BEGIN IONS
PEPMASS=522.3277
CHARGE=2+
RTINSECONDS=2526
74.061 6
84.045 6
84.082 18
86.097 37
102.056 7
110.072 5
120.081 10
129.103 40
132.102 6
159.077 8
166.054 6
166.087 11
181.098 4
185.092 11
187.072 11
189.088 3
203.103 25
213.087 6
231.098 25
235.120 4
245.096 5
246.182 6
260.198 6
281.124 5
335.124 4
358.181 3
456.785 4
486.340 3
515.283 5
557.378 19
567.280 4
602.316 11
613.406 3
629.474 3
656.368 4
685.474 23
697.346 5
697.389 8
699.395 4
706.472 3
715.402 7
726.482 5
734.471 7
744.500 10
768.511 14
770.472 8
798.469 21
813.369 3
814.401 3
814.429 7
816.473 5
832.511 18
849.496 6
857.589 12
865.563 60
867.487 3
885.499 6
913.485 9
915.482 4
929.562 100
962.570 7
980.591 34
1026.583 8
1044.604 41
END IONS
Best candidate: GEIDKLKKL [strong]
Mods: none; Formula: C47H86N12O14; Calculated mass: 1042.6386 Da; Precursor mass error: +2.1 ppm; Explained intensity: 18%; Bond coverage: 6 of 8; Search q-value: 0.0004; Protein match: Cilium assembly protein DZIP1L (DZIP1L, Q8IYY4); Location: 265-273; Measured neutral mass: 1042.641 Da
Fragment assignments:
84.045 → Imm-E-H2O
84.082 → Imm-K-NH3
86.097 → Imm-L/I
102.056 → Imm-E
132.102 → y1
159.077 → a2
187.072 → b2
260.198 → y2
456.785 → b8²⁺
629.474 → y5
656.368 → b6
726.482 → y6-H2O
744.500 → y6
857.589 → y7

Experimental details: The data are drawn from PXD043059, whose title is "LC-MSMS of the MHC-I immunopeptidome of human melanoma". Biological source: Homo sapiens. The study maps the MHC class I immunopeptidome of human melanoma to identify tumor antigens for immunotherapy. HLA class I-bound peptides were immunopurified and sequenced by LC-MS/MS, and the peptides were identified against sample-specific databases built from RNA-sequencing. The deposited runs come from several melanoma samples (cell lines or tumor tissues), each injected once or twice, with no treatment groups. Sample details: extract: MHC class I immunoprecipitated peptides. The peptides under study were measured in the absence of a protease digestion step. Mass spectrometer: orbitrap.